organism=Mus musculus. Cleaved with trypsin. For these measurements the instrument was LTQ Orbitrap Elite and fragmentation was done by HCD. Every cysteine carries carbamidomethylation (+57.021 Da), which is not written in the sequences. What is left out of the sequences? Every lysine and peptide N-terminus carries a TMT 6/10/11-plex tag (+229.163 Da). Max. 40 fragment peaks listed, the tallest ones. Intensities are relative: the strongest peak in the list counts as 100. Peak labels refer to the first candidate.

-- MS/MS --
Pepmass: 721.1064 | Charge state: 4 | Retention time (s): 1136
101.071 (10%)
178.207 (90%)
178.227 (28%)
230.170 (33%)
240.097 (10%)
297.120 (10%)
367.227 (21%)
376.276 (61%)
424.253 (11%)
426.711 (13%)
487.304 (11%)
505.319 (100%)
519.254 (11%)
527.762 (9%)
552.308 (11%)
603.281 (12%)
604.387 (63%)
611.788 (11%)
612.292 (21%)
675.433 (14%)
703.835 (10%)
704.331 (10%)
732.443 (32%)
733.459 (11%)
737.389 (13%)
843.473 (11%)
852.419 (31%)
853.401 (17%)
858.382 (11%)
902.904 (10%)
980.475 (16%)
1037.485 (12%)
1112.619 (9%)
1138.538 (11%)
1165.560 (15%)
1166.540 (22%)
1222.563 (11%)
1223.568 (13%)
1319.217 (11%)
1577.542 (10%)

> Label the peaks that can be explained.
{"y1 +K": 376.276, "y2 +E": 505.319, "y3 +V": 604.387, "y4 +A": 675.433, "y5 +G": 732.443, "b1 +H": 367.227, "b2 +G": 424.253, "b3 +Q": 552.308, "b5 +GQ": 737.389, "b6 +D": 852.419, "b6²⁺": 426.711, "b7 +Q": 980.475, "b8 +G": 1037.485, "b8²⁺": 519.254, "b9 +Q": 1165.560, "b10 +G": 1222.563, "b10²⁺": 611.788, "b12²⁺ +PS": 703.835, "y2-H2O": 487.304, "y6-NH3": 843.473, "b10-NH3²⁺": 603.281, "b16-NH3²⁺": 902.904, "immonium Q": 101.071, "cleaved tag": 230.170, "b12²⁺ iso1": 704.331, "b10 iso1": 1223.568}

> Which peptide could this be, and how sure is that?
1. HGQGQDQGQGPSQESAAEQGAVEK, high

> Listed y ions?
y1, y2, y3, y4 and y5.

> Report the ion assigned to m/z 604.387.
m/z 604.387 is identified as y3, representing the last 3 residues (VEK), charge 1+.

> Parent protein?
Synaptophysin-like protein 2 (Sypl2, O89104), residues 240 to 263.